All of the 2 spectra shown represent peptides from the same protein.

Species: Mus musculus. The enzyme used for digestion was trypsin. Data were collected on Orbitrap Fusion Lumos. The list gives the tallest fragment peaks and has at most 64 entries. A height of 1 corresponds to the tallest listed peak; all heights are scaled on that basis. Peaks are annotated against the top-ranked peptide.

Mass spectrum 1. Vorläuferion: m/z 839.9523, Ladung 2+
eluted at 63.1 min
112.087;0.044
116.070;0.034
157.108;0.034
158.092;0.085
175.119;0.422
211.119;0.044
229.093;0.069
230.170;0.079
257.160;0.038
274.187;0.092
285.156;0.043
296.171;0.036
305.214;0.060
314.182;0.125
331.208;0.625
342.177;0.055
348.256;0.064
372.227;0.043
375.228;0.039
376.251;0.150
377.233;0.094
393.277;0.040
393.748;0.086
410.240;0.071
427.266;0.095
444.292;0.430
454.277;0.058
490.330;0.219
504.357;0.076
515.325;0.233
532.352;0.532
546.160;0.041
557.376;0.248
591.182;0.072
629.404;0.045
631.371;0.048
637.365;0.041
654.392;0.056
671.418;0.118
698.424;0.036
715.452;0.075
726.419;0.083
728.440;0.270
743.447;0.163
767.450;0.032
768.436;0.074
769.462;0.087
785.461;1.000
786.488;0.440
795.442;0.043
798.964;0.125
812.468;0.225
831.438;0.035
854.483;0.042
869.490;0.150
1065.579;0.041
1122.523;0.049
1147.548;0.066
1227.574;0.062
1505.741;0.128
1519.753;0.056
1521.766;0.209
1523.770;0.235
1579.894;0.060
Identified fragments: 175.12 y1+ +R; 274.19 y2+ +V; 331.21 y3+ +G; 444.29 y4+ +L; 557.38 y5+ +L; 671.42 y6+ +N; 728.44 y7+ +G; 785.46 y8+ +G; 1147.55 y11+ +PNC(triox); 376.25 b1+ +(tmtpro)-A; 532.35 b2+ +R; 629.40 b3+ +P; 743.45 b4+ +N; 1122.52 b8+; 157.11 y1-H2O+; 158.09 y1-NH3+; 257.16 y2-NH3+; 314.18 y3-NH3+; 427.27 y4-NH3+; 654.39 y6-NH3+; 768.44 y8-NH3+; 515.33 b2-NH3+; 726.42 b4-NH3+; 348.26 a1+; 504.36 a2+; 715.45 a4+; 831.44 p-NH3++; 229.09 int. GGN; 285.16 int. GNL; 342.18 int. GGNL; 591.18 int. PNC(triox)GGN; 112.09 immonium R-NH3; 305.21 intact tag
Rank 1: (tmtpro)-ARPNC(triox)GGNLLGVR (90%)

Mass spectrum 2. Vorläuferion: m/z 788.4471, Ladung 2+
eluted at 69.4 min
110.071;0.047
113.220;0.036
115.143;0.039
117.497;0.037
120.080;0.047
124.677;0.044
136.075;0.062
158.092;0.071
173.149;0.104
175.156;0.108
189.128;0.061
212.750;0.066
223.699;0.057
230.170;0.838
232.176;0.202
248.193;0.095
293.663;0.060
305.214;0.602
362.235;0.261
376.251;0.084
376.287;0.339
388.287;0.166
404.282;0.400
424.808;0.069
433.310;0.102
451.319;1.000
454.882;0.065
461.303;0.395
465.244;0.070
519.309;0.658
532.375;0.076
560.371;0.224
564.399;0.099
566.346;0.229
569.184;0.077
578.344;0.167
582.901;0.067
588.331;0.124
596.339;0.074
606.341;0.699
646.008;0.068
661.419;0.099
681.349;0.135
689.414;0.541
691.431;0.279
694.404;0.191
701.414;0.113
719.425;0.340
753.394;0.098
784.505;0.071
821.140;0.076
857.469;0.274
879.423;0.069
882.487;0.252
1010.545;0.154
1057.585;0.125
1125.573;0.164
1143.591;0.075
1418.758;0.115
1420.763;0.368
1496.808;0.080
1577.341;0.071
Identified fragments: 451.32 y1+ +K(tmtpro); 566.35 y2+ +D; 694.40 y3+ +Q; 857.47 y4+ +Y; 1057.59 y6+ +SI; 404.28 b1+ +(tmtpro)-V; 519.31 b2+ +N(deam); 606.34 b3+ +S; 719.43 b4+ +I; 882.49 b5+ +Y; 1010.55 b6+ +Q; 1125.57 b7+ +D; 433.31 y1-H2O+; 588.33 b3-H2O+; 701.41 b4-H2O+; 376.29 a1+; 578.34 a3+; 691.43 a4+; 136.08 immonium Y; 305.21 intact tag
Rank 1: (tmtpro)-VN(deam)SIYQDK(tmtpro) (99%)

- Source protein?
  Aggrecan core protein (Acan, Q61282).